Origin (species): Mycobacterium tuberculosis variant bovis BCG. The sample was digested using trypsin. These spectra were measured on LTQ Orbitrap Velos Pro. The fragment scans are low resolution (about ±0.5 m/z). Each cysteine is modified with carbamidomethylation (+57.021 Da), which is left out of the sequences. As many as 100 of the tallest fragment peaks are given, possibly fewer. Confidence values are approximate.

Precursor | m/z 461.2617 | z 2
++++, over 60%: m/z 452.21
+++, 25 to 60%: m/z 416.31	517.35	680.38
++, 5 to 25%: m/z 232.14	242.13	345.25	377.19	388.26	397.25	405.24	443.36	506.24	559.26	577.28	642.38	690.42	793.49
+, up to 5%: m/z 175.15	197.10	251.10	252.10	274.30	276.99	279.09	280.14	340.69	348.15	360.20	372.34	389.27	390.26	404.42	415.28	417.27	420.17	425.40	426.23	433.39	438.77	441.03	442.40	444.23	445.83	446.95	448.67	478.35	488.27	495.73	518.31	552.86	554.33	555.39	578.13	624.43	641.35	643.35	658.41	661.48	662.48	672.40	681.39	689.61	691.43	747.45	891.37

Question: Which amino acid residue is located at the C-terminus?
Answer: Arginine, symbol R.

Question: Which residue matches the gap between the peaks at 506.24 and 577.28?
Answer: The gap equals 71.04 and corresponds to alanine (A), which has a residue mass of 71.04.

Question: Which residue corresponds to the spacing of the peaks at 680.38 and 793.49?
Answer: The gap amounts to 113.11; the matching residue is leucine or isoleucine (L/I) at residue mass 113.08.

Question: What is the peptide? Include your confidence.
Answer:
* GALYTALGR 0.99

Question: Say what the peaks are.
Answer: 175.15 (y1), 232.14 (y2), 345.25 (y3), 416.31 (y4), 517.35 (y5), 680.38 (y6), 793.49 (y7), 397.25 (y7^2+), 242.13 (b3), 405.24 (b4), 506.24 (b5), 577.28 (b6), 690.42 (b7), 488.27 (b5-H2O), 559.26 (b6-H2O), 672.40 (b7-H2O), 377.19 (a4), 452.21 (p-H2O^2+), 417.27 (y4 13C), 518.31 (y5 13C), 578.13 (b6 13C), 681.39 (y6 13C), 691.43 (b7 13C)

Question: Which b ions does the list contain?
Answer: b3, b4, b5, b6 and b7.

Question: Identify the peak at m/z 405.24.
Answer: The peak at m/z 405.24 is assigned to b4, which represents the first 4 residues (GALY), charge 1+.

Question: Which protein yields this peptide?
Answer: CPBP family intramembrane metalloprotease (DSJ38_15205, A0AB73YKA3), residues 206 to 214 (other genes whose proteins hold it: 3).